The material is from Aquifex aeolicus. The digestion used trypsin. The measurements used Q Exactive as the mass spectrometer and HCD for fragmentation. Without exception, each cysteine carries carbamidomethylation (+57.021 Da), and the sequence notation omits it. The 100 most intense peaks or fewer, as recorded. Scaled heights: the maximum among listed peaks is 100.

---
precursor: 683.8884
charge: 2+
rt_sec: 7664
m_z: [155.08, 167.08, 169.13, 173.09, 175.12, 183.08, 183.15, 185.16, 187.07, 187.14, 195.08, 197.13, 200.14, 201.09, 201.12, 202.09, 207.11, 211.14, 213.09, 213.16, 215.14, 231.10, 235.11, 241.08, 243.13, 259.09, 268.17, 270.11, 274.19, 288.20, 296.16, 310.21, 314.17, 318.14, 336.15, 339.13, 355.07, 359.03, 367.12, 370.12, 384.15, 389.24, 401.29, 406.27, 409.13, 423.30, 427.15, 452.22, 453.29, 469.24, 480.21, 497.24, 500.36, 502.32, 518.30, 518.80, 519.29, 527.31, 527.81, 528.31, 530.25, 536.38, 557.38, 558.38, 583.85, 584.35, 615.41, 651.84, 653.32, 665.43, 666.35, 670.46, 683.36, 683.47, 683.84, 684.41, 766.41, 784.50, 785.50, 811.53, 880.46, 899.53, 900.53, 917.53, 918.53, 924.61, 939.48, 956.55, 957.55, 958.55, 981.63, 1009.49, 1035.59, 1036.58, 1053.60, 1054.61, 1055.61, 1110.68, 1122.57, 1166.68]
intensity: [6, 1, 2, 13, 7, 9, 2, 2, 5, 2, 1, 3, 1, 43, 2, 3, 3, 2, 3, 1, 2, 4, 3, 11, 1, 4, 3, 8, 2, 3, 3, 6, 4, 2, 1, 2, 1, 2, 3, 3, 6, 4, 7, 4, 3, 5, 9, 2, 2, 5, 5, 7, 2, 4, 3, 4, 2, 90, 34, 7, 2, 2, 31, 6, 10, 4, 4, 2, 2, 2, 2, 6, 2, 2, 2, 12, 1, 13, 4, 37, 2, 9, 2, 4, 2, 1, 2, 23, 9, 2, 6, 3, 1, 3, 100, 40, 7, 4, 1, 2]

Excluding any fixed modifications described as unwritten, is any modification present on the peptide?
No.

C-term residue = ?
That is arginine (R).

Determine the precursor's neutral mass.
The neutral mass is 1365.762 Da, from (m/z − 1.00728) × 2.

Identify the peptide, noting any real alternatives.
EALPGDNIGVLLR
Confidence: 0.99

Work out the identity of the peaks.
[(155.08, "internal-PG"), (173.09, "a(2)"), (175.12, "y(1)"), (183.08, "b(2)-H2O"), (183.15, "internal-LP-CO"), (185.16, "internal-VL-CO"), (201.09, "b(2)"), (202.09, "b(2) iso1"), (211.14, "internal-LP"), (213.16, "internal-VL"), (268.17, "internal-LPG"), (270.11, "internal-PGD"), (288.20, "y(2)"), (296.16, "b(3)-H2O"), (314.17, "b(3)"), (384.15, "internal-PGDN"), (401.29, "y(3)"), (497.24, "internal-PGDNI"), (500.36, "y(4)"), (518.30, "y(10)-H2O++"), (518.80, "y(10)-NH3++"), (527.31, "y(10)++"), (527.81, "y(10)++ iso1"), (528.31, "y(10)++ iso2"), (557.38, "y(5)"), (558.38, "y(5) iso1"), (583.85, "y(11)++"), (584.35, "y(11)++ iso1"), (670.46, "y(6)"), (784.50, "y(7)"), (785.50, "y(7) iso1"), (899.53, "y(8)"), (900.53, "y(8) iso1"), (956.55, "y(9)"), (957.55, "y(9) iso1"), (958.55, "y(9) iso2"), (1035.59, "y(10)-H2O"), (1036.58, "y(10)-NH3"), (1053.60, "y(10)"), (1054.61, "y(10) iso1"), (1055.61, "y(10) iso2"), (1166.68, "y(11)")]

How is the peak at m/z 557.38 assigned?
The annotation at m/z 557.38 is y(5), which stands for the last 5 residues (GVLLR), charge 1+.

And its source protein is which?
Elongation factor Tu (tufA, O66429), residues 278 to 290.

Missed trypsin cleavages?
None.